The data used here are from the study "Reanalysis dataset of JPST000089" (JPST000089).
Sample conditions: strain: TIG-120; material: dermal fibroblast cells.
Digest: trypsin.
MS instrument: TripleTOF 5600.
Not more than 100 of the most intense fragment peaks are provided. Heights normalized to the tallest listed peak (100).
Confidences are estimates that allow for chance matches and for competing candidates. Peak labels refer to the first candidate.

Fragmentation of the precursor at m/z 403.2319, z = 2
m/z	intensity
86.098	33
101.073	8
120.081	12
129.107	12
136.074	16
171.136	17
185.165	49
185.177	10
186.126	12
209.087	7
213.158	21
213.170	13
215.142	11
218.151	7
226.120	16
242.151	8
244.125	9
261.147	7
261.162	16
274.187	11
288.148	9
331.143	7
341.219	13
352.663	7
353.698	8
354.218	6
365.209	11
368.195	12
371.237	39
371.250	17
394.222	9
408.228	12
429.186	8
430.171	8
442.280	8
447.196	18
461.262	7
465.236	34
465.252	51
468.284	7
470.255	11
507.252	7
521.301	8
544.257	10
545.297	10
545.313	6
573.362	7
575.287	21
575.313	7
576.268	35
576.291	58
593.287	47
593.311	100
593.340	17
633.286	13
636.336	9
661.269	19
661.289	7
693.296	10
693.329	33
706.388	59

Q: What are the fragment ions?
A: 86.098: imm. L/I; 120.081: imm. F; 185.165: a2; 213.158: b2; 244.125: y2-NH3; 341.219: b3; 353.698: y6^2; 394.222: parent-H2O^2; 408.228: y3; 465.252: y4; 545.313: b5; 576.268: y5-NH3; 593.311: y5; 706.388: y6

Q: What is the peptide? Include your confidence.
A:
1. VLQGFNK: 95%

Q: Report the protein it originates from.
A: Golgi-associated PDZ and coiled-coil motif-containing protein (GOPC, Q9HD26), residues 417 to 423.